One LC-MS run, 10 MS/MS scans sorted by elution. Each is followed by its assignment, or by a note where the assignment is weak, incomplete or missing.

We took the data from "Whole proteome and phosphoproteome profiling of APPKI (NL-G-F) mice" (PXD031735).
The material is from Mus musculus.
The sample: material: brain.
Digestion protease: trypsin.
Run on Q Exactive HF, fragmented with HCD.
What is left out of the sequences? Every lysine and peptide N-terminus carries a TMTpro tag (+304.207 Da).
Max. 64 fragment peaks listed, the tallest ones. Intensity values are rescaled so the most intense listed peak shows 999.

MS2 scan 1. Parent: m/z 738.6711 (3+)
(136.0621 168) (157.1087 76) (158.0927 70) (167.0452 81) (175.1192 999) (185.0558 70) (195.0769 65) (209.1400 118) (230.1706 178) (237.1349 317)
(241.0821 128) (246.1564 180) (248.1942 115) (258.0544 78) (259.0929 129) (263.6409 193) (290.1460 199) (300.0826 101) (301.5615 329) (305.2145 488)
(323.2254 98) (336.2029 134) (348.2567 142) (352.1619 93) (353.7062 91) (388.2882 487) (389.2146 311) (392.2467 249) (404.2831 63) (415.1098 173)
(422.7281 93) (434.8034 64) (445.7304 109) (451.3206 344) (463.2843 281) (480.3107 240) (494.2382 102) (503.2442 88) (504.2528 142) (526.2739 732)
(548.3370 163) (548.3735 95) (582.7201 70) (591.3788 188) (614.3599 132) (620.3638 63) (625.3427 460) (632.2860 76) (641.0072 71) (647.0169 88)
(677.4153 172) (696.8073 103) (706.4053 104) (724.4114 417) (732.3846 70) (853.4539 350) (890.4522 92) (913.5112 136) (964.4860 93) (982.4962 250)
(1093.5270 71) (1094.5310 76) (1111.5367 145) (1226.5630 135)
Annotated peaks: 175.1192 y1 | 246.1564 y2 | 503.2442 y8++ | 463.2843 b2 | 157.1087 y1-H2O | 158.0927 y1-NH3 | 494.2382 y8-H2O++ | 348.2567 a1 | 305.2145 cleaved tag
Possible peptides:
  ASY(+79.97)ASTDQPSWM(+15.99)ELAR via the M+1 peak [20%]
  ASYAS(+79.97)TDQPSWM(+15.99)ELAR via the M+1 peak [15%]
  ASYAST(+79.97)DQPSWM(+15.99)ELAR via the M+1 peak [5%]

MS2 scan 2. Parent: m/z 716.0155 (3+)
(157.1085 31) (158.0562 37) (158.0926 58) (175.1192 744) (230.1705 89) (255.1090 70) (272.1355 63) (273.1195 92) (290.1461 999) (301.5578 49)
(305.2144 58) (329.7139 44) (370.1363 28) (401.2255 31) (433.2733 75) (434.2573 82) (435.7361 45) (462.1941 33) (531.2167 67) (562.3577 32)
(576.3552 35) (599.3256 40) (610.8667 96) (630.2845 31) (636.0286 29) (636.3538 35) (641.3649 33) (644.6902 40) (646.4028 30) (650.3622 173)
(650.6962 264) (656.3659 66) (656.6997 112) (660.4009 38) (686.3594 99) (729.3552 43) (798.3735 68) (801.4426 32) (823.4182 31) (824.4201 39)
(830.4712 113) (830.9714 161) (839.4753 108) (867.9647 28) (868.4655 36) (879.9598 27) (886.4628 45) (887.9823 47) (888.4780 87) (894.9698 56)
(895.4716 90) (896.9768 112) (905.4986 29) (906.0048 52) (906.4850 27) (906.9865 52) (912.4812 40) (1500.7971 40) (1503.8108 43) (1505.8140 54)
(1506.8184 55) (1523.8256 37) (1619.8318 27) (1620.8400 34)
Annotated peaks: 175.1192 y1 | 290.1461 y2 | 462.1941 y4 | 434.2573 b1 | 576.3552 b4++ | 157.1085 y1-H2O | 158.0926 y1-NH3 | 272.1355 y2-H2O | 273.1195 y2-NH3 | 531.2167 y5-H3PO4 | 630.2845 y6-H3PO4 | 729.3552 y7-H3PO4 | 610.8667 b5-H3PO4++ | 660.4009 b6-H3PO4++ | 305.2144 cleaved tag
Possible peptides:
  EKRES(+79.97)VVS(+79.97)GDDR via the M+1 peak [99%]
Chemical formula: C70[13C]14H145N21[15N]4O35P2
Monoisotopic mass: 2144.0161 Da
From protein: Microtubule-associated protein 1B (Map1b, P14873)
Residues: 985-996
Species: Mus musculus

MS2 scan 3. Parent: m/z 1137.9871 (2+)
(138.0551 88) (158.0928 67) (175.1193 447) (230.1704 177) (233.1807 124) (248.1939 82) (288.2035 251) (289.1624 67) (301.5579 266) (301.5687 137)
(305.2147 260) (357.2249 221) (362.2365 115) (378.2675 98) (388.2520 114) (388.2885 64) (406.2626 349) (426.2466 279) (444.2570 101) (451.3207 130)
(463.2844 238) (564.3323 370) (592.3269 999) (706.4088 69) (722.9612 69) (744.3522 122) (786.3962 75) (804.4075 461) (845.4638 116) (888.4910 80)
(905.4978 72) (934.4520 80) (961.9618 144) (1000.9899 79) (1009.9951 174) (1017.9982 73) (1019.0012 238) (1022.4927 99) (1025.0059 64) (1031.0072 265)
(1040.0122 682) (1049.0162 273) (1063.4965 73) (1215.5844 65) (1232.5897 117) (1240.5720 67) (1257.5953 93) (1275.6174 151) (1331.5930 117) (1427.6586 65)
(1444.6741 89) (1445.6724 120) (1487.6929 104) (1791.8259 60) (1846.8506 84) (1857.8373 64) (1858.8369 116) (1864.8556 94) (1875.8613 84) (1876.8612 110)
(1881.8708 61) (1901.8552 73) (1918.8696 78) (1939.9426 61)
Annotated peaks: 175.1193 y1 | 288.2035 y2 | 406.2626 b1 | 463.2844 b2 | 592.3269 b3 | 804.4075 b5 | 158.0928 y1-NH3 | 357.2249 y3-H3PO4 | 444.2570 y4-H3PO4 | 786.3962 b5-H2O | 1331.5930 b10-H3PO4 | 378.2675 a1 | 564.3323 a3 | 305.2147 cleaved tag
Possible peptides:
  TGEPDEEEGT(+79.97)FRSS(+79.97)IR via the M+1 peak [70%]
  TGEPDEEEGT(+79.97)FRS(+79.97)SIR via the M+1 peak [15%]
  TGEPDEEEGTFRS(+79.97)S(+79.97)IR via the M+1 peak [10%]
From protein: Phospholemman (Fxyd1, Q9Z239)
Residues: 70-85
Species: Mus musculus

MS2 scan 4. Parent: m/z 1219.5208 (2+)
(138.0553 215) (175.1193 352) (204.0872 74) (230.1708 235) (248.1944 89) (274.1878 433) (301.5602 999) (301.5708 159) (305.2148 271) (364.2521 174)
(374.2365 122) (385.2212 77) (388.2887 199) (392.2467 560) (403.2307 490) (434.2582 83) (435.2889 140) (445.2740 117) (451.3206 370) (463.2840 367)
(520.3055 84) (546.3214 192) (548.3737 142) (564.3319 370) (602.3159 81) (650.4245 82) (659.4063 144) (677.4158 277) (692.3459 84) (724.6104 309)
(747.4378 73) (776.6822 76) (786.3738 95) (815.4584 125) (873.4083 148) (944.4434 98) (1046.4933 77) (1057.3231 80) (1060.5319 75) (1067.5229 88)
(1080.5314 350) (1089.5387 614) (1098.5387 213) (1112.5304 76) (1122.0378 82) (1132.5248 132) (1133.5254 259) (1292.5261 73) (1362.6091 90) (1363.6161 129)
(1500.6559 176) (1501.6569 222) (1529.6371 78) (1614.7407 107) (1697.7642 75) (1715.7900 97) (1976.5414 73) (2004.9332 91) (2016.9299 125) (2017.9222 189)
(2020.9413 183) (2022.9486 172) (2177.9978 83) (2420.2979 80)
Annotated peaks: 175.1193 y1 | 274.1878 y2 | 403.2307 y3 | 392.2467 b1 | 463.2840 b2 | 564.3319 b3 | 677.4158 b4 | 385.2212 y3-H2O | 786.3738 y7-CH4SO | 873.4083 y8-CH4SO | 944.4434 y9-CH4SO | 445.2740 b2-H2O | 546.3214 b3-H2O | 659.4063 b4-H2O | 364.2521 a1 | 435.2889 a2 | 305.2148 cleaved tag
Possible peptides:
  SATLS(+79.97)STES(+79.97)TASGM(+15.99)QDEVR via the M+1 peak [15%]
  SATLSS(+79.97)TES(+79.97)TASGM(+15.99)QDEVR via the M+1 peak [10%]
  SATLS(+79.97)S(+79.97)TESTASGM(+15.99)QDEVR via the M+1 peak [10%]
  SATLS(+79.97)STEST(+79.97)ASGM(+15.99)QDEVR via the M+1 peak [5%]

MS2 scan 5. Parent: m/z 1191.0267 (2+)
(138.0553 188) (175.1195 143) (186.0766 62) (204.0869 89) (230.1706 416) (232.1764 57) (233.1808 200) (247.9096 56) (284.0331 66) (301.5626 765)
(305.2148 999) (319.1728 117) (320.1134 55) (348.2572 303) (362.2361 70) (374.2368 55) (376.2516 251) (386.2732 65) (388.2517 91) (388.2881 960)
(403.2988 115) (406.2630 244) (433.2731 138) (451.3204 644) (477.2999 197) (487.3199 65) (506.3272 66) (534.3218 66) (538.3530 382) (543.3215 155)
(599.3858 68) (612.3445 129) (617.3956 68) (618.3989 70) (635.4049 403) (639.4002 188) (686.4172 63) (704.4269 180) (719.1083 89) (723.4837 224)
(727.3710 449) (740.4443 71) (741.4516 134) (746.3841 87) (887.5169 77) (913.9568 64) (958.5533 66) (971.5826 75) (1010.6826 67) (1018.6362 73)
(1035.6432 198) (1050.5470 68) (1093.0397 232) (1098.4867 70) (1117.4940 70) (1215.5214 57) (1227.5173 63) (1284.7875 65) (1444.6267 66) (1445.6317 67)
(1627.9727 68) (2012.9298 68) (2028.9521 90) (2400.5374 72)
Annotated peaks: 451.3204 y1 | 538.3530 y2 | 639.4002 y3 | 740.4443 y4 | 887.5169 y5 | 958.5533 y6 | 406.2630 b1 | 543.3215 b2 | 612.3445 b3-H3PO4 | 727.3710 b4-H3PO4 | 305.2148 cleaved tag | 741.4516 y4 iso1
Possible peptides:
  THS(+79.97)DAS(+79.97)DDEAFTTSK via the M+1 peak [90%]
Chemical formula: C81[13C]14H150N20[15N]4O42P2
Monoisotopic mass: 2379.0166 Da
From protein: Rho GTPase-activating protein 5 (Arhgap5, P97393)
Residues: 1172-1186
Species: Mus musculus

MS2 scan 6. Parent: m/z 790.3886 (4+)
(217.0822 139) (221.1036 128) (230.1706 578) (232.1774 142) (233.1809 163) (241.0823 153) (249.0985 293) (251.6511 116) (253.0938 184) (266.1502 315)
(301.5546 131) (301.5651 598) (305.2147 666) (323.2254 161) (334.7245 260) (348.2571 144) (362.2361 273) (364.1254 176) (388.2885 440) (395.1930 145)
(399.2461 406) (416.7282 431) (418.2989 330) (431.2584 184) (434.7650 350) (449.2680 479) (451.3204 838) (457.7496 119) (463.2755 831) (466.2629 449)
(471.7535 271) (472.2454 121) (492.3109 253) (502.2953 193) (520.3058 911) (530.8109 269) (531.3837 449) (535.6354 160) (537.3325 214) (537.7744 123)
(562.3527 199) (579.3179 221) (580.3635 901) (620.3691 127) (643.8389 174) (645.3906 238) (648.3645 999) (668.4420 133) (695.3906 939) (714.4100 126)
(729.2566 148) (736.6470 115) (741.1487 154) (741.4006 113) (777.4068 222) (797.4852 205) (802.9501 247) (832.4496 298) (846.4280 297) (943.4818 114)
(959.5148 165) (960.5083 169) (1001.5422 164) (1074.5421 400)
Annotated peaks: 451.3204 y1 | 580.3635 y2 | 695.3906 y3 | 832.4496 y4 | 416.7282 y4++ | 960.5083 y5 | 802.9501 y8++ | 535.6354 y8+++ | 362.2361 b1 | 449.2680 b2 | 520.3058 b3 | 648.3645 b4 | 777.4068 b5 | 562.3527 y2-H2O | 943.4818 y5-NH3 | 471.7535 y5-H2O++ | 472.2454 y5-NH3++ | 431.2584 b2-H2O | 502.2953 b3-H2O | 846.4280 b6-H3PO4 | 959.5148 b7-H3PO4 | 1074.5421 b8-H3PO4 | 492.3109 a3 | 620.3691 a4 | 253.0938 HD internal | 645.3906 PKN(+0.98) internal | 305.2147 cleaved tag
Possible peptides:
  GSAQES(+79.97)LDT(+79.97)ISPKN(+0.98)QHDEK via the M+1 peak [85%]
Chemical formula: C109[13C]21H214N28[15N]6O51P2
Monoisotopic mass: 3156.5199 Da
From protein: Microtubule-associated protein 2 (Map2, P20357)
Residues: 598-616
Species: Mus musculus

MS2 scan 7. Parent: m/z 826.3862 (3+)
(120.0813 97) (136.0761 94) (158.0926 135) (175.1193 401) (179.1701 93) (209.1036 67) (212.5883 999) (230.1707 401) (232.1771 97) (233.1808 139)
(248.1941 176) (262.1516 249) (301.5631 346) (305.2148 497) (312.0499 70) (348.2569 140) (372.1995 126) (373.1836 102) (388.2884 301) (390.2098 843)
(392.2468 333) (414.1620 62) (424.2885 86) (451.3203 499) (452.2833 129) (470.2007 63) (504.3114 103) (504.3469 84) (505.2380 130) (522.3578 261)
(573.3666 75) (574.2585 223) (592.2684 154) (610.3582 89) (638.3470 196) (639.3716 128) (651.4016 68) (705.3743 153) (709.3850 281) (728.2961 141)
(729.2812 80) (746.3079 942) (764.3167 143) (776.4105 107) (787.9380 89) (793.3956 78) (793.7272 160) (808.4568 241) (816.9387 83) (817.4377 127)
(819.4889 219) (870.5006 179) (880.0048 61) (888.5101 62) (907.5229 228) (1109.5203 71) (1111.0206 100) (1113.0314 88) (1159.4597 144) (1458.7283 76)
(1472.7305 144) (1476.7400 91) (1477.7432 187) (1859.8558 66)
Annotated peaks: 175.1193 y1 | 262.1516 y2 | 390.2098 y3 | 505.2380 y4 | 452.2833 b1 | 638.3470 b3 | 709.3850 b4 | 808.4568 b5 | 907.5229 b6 | 610.3582 b9++ | 816.9387 b14++ | 158.0926 y1-NH3 | 372.1995 y3-H2O | 373.1836 y3-NH3 | 574.2585 y5-H3PO4 | 746.3079 y7-H3PO4 | 1159.4597 y12-H3PO4 | 424.2885 a1 | 793.3956 p-H3PO4+++ | 414.1620 PGSGD internal | 120.0813 imm F | 305.2148 cleaved tag | 793.7272 p-H3PO4+++ iso1 | 817.4377 b14++ iso1
Possible peptides:
  FGEAVVVGRPGSGDGDS(+79.97)DQSR via the M+1 peak [80%]
  FGEAVVVGRPGS(+79.97)GDGDSDQSR via the M+1 peak [20%]
From protein: Voltage-dependent R-type calcium channel subunit alpha-1E (Cacna1e, Q61290)
Residues: 4-24
Species: Mus musculus

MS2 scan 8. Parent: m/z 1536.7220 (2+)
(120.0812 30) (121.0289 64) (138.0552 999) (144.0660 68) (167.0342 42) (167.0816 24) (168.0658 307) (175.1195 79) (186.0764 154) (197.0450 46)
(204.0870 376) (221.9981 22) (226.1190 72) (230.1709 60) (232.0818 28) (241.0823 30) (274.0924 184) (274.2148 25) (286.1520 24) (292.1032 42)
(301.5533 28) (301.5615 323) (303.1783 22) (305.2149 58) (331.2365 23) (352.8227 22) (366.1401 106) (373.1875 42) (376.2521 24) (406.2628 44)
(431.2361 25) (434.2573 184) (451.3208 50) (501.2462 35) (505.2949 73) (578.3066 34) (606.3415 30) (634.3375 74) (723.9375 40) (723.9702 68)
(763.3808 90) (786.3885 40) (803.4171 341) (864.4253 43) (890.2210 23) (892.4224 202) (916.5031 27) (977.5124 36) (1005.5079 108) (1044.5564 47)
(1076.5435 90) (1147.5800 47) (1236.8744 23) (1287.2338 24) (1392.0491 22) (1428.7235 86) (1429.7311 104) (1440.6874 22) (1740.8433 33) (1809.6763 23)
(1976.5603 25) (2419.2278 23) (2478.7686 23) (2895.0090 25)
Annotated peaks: 175.1195 y1 | 303.1783 y2 | 431.2361 y3 | 578.3066 y4 | 803.4171 y6 | 916.5031 y7 | 1044.5564 y8 | 1428.7235 y12 | 434.2573 b1 | 505.2949 b2 | 634.3375 b3 | 763.3808 b4 | 892.4224 b5 | 1005.5079 b6 | 1076.5435 b7 | 1147.5800 b8 | 286.1520 y2-NH3 | 786.3885 y6-NH3 | 406.2628 a1 | 606.3415 a3 | 864.4253 a5 | 977.5124 a6 | 373.1875 PQF internal | 501.2462 PQFQ internal | 120.0812 imm F | 305.2149 cleaved tag | 1429.7311 y12 iso1
Possible peptides:
  EAEEELAASGGQS(+79.97)PTGEQIPQFQQR via the M+1 peak [65%]
  EAEEELAAS(+79.97)GGQSPTGEQIPQFQQR via the M+1 peak [35%]
From protein: Microtubule-actin cross-linking factor 1, isoforms 6/7 (Macf1, Q69ZZ9)
Residues: 1502-1526
Species: Mus musculus

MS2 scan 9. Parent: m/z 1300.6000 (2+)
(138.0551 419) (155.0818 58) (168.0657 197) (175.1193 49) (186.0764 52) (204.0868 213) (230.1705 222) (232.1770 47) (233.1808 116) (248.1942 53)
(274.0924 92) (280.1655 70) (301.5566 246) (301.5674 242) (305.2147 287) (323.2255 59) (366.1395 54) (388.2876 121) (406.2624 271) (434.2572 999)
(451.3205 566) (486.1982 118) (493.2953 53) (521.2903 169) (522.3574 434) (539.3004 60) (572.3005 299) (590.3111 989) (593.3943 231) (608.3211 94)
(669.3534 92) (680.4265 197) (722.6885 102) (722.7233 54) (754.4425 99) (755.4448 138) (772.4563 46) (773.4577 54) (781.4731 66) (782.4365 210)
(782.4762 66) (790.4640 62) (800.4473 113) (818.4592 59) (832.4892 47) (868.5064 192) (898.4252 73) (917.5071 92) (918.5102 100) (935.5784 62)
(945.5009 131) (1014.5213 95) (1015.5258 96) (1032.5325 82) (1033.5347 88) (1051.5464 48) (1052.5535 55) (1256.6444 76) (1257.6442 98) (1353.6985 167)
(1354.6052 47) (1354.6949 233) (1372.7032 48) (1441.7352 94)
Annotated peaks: 451.3205 y1 | 522.3574 y2 | 593.3943 y3 | 680.4265 y4 | 781.4731 y5 | 868.5064 y6 | 434.2572 b1 | 521.2903 b2 | 608.3211 b3 | 818.4592 b5 | 1052.5535 y8-H3PO4 | 1256.6444 y10-H3PO4 | 1353.6985 y11-H3PO4 | 590.3111 b3-H2O | 800.4473 b5-H2O | 406.2624 a1 | 493.2953 a2 | 790.4640 a5 | 155.0818 PG internal | 305.2147 cleaved tag | 782.4762 y5 iso1 | 1257.6442 y10-H3PO4 iso1 | 1354.6949 y11-H3PO4 iso1
Possible peptides:
  ESSPLYS(+79.97)PGFS(+79.97)DSTSAAK via the M+1 peak [75%]
  ESS(+79.97)PLYSPGFS(+79.97)DSTSAAK via the M+1 peak [15%]
  ESSPLY(+79.97)SPGFS(+79.97)DSTSAAK via the M+1 peak [5%]
From protein: Microtubule-associated protein 1B (Map1b, P14873)
Residues: 1787-1804
Species: Mus musculus

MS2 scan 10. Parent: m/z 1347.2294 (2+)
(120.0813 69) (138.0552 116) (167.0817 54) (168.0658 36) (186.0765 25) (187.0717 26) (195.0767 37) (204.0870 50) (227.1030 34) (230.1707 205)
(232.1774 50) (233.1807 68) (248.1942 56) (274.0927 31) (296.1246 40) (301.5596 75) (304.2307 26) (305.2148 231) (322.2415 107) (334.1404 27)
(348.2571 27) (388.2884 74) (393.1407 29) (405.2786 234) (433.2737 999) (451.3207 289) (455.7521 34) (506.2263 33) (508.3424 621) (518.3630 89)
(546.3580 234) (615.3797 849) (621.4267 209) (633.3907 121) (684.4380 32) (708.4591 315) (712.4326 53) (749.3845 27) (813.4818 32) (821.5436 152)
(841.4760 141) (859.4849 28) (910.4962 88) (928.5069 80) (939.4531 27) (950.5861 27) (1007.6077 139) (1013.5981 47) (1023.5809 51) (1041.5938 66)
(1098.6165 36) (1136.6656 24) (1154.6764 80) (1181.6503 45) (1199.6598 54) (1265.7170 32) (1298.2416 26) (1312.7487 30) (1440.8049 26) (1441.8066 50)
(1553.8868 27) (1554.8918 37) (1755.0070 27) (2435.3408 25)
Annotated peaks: 451.3207 y1 | 508.3424 y2 | 621.4267 y3 | 708.4591 y4 | 821.5436 y5 | 950.5861 y6 | 1007.6077 y7 | 1154.6764 y8 | 1553.8868 y12 | 433.2737 b1 | 546.3580 b2 | 939.4531 b5 | 1136.6656 y8-H2O | 1265.7170 y9-NH3 | 615.3797 b3-H3PO4 | 712.4326 b4-H3PO4 | 841.4760 b5-H3PO4 | 928.5069 b6-H3PO4 | 1041.5938 b7-H3PO4 | 1098.6165 b8-H3PO4 | 1199.6598 b9-H3PO4 | 1312.7487 b10-H3PO4 | 1440.8049 b11-H3PO4 | 405.2786 a1 | 518.3630 a2 | 187.0717 GE internal | 227.1030 PE internal | 334.1404 FGE internal | 120.0813 imm F | 305.2148 cleaved tag | 1441.8066 b11-H3PO4 iso1 | 1554.8918 y12 iso1
Possible peptides:
  QLS(+79.97)PESLGTLQFGELSLGK via the M+1 peak [70%]
  QLSPES(+79.97)LGTLQFGELSLGK via the M+1 peak [30%]
From protein: Microtubule-associated protein 1A (Map1a, Q9QYR6)
Residues: 1203-1221
Species: Mus musculus